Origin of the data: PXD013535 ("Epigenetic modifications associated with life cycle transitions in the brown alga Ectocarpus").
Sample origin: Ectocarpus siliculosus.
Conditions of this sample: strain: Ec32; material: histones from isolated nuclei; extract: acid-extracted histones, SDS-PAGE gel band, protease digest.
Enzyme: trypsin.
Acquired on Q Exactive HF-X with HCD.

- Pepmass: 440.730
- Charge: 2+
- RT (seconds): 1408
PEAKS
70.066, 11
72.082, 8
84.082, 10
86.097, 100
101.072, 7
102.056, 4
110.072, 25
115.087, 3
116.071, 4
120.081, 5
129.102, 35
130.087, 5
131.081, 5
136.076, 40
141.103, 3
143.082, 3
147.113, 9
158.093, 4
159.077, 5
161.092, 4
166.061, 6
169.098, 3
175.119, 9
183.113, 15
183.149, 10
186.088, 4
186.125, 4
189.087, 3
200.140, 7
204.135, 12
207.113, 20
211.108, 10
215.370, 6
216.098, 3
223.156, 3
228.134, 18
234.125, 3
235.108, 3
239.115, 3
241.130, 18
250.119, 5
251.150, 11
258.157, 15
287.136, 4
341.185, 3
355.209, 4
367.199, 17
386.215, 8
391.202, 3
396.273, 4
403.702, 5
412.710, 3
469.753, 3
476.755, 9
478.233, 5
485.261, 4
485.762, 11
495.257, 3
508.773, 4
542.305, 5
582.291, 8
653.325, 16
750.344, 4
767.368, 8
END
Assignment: LNASQYGK [high]
Mods: none; Explained intensity: 56%; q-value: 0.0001; From protein: Uncharacterized protein (Esi_0479_0011, D7G2I8); Protein's organism: Ectocarpus siliculosus; Measured neutral mass: 879.445 Da; Order not fixed by the main ion series: none
What each peak is: 86.10 = L/I immonium, 136.08 = Y immonium, 129.10 = y1-H2O, 228.13 = b2, 367.20 = y3, 653.33 = y6, 204.14 = y2, 211.11 = b2-NH3, 84.08 = K-NH3 immonium, 147.11 = y1, 767.37 = y7, 582.29 = y5, 200.14 = a2, 101.07 = Q immonium, 478.23 = y4-NH3, 159.08 = AS internal, 131.08 = AS-CO internal, 130.09 = y1-NH3, 750.34 = y7-NH3, 186.13 = y2-H2O, 186.09 = NA internal, 158.09 = NA-CO internal, 287.14 = ASQ internal, 495.26 = y4, 216.10 = SQ internal